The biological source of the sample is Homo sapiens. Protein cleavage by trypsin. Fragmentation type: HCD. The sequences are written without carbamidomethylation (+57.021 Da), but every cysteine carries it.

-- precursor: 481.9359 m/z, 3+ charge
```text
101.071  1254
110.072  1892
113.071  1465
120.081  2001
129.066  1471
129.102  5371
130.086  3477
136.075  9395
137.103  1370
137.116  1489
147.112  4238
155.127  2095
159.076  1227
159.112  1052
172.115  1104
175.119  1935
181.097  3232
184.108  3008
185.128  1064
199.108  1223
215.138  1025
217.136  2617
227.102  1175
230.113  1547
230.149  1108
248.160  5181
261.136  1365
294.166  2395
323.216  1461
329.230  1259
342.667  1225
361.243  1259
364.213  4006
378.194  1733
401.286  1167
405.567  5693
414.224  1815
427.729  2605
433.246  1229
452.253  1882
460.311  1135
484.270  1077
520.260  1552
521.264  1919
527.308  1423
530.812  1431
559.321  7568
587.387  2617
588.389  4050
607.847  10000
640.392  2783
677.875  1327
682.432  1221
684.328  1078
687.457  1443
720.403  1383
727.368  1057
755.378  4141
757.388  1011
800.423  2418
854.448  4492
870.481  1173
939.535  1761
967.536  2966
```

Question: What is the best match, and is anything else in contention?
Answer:
* AGTPGFRAPEVLTK [99%]

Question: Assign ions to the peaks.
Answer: a(2) at 101.071, imm. F at 120.081, b(2) at 129.066, y(1)-H2O at 129.102, y(1)-NH3 at 130.086, y(1) at 147.112, b(3) at 230.113, y(2)-H2O at 230.149, y(2) at 248.160, y(3) at 361.243, y(11)(3+) at 405.567, y(4) at 460.311, y(9)(2+) at 530.812, y(10)(2+) at 559.321, y(11)(2+) at 607.847, y(13)-H2O(2+) at 677.875